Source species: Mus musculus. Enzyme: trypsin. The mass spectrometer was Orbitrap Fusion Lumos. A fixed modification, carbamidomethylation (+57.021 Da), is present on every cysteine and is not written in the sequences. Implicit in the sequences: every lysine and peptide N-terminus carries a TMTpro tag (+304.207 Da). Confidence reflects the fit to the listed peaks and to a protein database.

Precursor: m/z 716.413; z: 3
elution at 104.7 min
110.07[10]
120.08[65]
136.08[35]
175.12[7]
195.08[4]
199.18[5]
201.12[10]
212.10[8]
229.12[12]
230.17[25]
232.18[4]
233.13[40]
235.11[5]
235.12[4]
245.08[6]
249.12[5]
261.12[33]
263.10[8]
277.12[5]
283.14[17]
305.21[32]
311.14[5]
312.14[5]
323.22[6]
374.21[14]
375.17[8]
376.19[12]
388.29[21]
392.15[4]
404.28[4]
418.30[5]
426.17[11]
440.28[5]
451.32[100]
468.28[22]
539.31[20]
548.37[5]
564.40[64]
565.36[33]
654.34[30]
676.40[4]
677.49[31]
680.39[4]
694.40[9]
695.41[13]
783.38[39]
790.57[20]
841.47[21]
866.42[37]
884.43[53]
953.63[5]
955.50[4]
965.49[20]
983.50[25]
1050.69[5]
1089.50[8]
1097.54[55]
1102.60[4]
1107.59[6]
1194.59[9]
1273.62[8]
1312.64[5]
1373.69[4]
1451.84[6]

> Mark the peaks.
136.08	imm. Y
201.12	TV internal
212.10	NP internal
233.13	PY-CO internal
245.08	N(+0.98)E internal
261.12	PY internal
305.21	tag ion
374.21	PYL internal
375.17	NPY internal
440.28	a(1)
451.32	y(1)
468.28	b(1)
539.31	b(2)
564.40	y(2)
654.34	b(3)
677.49	y(3)
783.38	b(4)
790.57	y(4)
866.42	b(5)-H2O
884.43	b(5)
953.63	y(5)
955.50	a(6)
965.49	b(6)-H2O
983.50	b(6)
1050.69	y(6)
1097.54	b(7)
1194.59	b(8)

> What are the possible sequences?
YAN(+0.98)ETVNPYLIIK
ID confidence: 99%
Alternative assignments: -